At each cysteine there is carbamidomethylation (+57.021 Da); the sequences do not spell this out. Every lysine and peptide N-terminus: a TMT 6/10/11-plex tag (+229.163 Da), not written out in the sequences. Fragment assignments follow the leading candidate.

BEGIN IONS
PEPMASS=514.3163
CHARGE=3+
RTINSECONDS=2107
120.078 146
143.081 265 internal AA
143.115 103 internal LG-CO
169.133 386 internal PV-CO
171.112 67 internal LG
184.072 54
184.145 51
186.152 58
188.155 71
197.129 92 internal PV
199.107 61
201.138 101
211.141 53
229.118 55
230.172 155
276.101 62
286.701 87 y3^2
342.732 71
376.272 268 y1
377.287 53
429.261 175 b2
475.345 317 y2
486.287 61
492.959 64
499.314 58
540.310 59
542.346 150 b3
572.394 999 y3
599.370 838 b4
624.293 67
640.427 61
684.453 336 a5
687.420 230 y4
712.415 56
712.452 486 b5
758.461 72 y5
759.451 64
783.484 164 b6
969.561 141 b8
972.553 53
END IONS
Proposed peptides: {"AQLGLAADPVK": "very strong"}
Mods: only the fixed ones | Chemical formula: C64[13C]8H123N15[15N]2O19 | Error: -7.7 ppm | Source protein: Solute carrier family 35 member F6 (HaLaN_15891, A0A699ZIU2) | Residues: 69-79 | Measured neutral mass: 1539.927 Da | Residues whose order the peaks leave open: A1-Q2

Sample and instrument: The study profiles the proteins of extracellular vesicles isolated from the culture medium of the microalga Haematococcus pluvialis at three growth stages (green vegetative motile, green nonmotile, red nonmotile cyst), grown under high light and sodium acetate stress. Two biological replicates per stage were TMT-labelled, pooled, and fractionated by HPLC before LC-MS/MS. Experimental condition: organism: Haematococcus pluvialis; material: extracellular vesicles from culture medium; treatment: high light (350 µmol/m2/s) and sodium acetate (45 mM) stress; extract: exosome protein extraction kit, tryptic peptides; method: TMT labelling, HPLC fractionation, LC-MS/MS. Cleaved with trypsin.